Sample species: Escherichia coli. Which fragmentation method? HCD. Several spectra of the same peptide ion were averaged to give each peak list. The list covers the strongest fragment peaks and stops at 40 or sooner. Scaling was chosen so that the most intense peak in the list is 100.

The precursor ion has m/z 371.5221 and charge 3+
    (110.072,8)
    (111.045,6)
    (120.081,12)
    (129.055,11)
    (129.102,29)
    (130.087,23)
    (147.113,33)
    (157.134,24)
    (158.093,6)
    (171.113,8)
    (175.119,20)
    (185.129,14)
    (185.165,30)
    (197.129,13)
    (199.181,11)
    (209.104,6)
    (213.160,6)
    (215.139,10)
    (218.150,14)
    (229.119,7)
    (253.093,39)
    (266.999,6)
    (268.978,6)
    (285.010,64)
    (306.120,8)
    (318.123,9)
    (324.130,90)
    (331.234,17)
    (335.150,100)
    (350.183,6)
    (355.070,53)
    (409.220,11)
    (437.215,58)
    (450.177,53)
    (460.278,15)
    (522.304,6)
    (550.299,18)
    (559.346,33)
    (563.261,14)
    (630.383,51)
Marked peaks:
175.12: y1 +R
335.15: y2 +C[+57.0215]
450.18: y3 +D
563.26: y4 +I
253.09: b2 +DH
324.13: b3 +A
437.22: b4 +L
550.30: b5 +L
158.09: y1-17
318.12: y2-17
306.12: b3-18
409.22: a4
522.30: a5
157.13: internal AL-28
185.13: internal AL
209.10: internal HA
229.12: internal ID
110.07: Imm-H
Top hit: DHALLIDC[+57.0215]R
Confidence: confident
PTMs: carbamidomethylation on C8 | Explained intensity: 52% | Bonds covered: 7 of 8